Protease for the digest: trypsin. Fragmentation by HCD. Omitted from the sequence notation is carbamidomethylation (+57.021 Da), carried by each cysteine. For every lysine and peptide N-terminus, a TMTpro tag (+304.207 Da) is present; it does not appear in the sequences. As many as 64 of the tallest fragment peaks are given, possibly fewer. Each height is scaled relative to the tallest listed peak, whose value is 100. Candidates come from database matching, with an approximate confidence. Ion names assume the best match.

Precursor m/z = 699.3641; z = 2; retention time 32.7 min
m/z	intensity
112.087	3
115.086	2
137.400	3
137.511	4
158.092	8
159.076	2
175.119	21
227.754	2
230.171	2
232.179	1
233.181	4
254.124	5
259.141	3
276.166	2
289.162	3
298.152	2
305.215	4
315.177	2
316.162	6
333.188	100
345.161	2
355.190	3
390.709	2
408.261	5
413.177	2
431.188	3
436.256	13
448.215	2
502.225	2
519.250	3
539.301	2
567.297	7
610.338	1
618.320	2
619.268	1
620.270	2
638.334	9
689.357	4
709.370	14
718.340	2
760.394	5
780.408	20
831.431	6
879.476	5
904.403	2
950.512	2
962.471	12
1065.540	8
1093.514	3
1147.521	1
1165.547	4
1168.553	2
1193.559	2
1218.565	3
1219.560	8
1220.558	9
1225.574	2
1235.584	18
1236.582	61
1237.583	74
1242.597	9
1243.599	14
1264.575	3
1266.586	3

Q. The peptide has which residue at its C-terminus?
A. R, that is, arginine.

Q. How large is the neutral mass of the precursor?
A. It comes to 1396.714 Da, via (m/z − 1.00728) × 2.

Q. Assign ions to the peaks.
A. 175.119: y1 +R, 276.166: y2 +T, 333.188: y3 +G, 448.215: y4 +D, 519.250: y5 +A, 618.320: y6 +V, 689.357: y7 +A, 760.394: y8 +A, 831.431: y9 +A, 962.471: y10 +M, 436.256: b1 +M, 567.297: b2 +M, 638.334: b3 +A, 709.370: b4 +A, 780.408: b5 +A, 879.476: b6 +V, 950.512: b7 +A, 1065.540: b8 +D, 158.092: y1-NH3, 259.141: y2-NH3, 315.177: y3-H2O, 316.162: y3-NH3, 431.188: y4-NH3, 502.225: y5-NH3, 408.261: a1, 539.301: a2, 610.338: a3, 159.076: int(GT), 345.161: int(MAAA), 112.087: immonium R-NH3, 305.215: whole tag

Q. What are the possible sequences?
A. MMAAAVADGTR
Conf.: 99%

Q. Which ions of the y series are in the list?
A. y1, y2, y3, y4, y5, y6, y7, y8, y9 and y10.